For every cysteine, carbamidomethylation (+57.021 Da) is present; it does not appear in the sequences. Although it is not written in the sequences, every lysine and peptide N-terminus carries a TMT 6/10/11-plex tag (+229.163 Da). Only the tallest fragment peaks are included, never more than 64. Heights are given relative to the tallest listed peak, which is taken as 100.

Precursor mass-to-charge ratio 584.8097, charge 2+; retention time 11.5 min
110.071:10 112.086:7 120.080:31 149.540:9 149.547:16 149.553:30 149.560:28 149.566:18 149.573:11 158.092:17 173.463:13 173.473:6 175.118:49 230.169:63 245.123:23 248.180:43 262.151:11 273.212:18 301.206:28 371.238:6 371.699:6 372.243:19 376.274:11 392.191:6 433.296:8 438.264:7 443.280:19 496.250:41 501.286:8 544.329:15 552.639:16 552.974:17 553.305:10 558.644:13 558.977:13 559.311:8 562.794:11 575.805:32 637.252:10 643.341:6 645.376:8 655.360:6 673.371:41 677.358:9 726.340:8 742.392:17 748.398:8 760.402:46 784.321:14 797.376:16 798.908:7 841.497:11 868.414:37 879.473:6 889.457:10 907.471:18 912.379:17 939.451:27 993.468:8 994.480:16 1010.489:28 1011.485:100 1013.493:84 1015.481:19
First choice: AAATESFSR (secure)
Modifications: only the fixed ones; Elemental formula: C47[13C]4H82N13[15N]O17; Calculated mass: 1167.6087 Da; Mass error: -3.3 ppm; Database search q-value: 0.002; Protein: hydroxymethylglutaryl-CoA lyase (CTHT_0015700, G0S221); Location: 184-192; Protein's organism: Chaetomium thermophilum; Order not shown by the fragments: none
What each peak is:
112.086	immonium R-NH3
120.080	immonium F
158.092	y1-NH3+
175.118	y1+
230.169	intact tag
245.123	y2-NH3+
262.151	y2+
273.212	a1+
301.206	b1+
372.243	b2+
392.191	y3-NH3+
443.280	b3+
496.250	y4+
544.329	b4+
575.805	p-H2O++
645.376	a5+
655.360	b5-H2O+
673.371	b5+
726.340	y6+
742.392	b6-H2O+
760.402	b6+
797.376	y7+
868.414	y8+
879.473	a7+
889.457	b7-H2O+
907.471	b7+

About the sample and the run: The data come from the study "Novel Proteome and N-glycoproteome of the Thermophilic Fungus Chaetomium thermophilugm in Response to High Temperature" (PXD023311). Sample origin: Thermochaetoides thermophila. Sample details: strain: CGMCC 3.17990; material: mycelium; medium: CCM medium; time: 3 days growth; temperature: 30, 50 and 55 °C mixed in one TMT set; fraction: 16. Enzyme used for proteolysis: trypsin. Spectra were recorded on Q Exactive Plus using HCD fragmentation.